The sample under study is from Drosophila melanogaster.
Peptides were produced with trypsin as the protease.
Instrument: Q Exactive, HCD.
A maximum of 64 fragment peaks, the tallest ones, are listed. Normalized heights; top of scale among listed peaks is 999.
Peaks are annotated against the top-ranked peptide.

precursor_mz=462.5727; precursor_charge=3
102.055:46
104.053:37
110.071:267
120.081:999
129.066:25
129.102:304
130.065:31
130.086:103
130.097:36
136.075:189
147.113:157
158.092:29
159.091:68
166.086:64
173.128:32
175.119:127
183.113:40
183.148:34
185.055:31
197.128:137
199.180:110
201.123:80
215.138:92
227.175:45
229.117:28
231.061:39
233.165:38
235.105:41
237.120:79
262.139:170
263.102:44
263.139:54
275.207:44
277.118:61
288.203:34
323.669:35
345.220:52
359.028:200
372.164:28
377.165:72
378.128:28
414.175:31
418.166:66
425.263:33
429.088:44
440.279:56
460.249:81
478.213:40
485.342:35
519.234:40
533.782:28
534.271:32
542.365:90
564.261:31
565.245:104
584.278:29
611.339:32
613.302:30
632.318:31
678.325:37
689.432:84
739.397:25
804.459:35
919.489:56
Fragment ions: 110.071 H immonium | 120.081 F immonium | 129.102 y1-18 | 130.086 y1-17 | 147.113 y1 | 262.139 y2 | 377.165 y3 | 478.213 y4 | 565.245 y5 | 678.325 y6
First choice: NPVHFLLSTN[Deamidated]DK, probability 0.99
Mass error: -1.7 ppm
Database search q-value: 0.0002
Observed mass: 1384.696 Da
Order taken from the database: N1-L6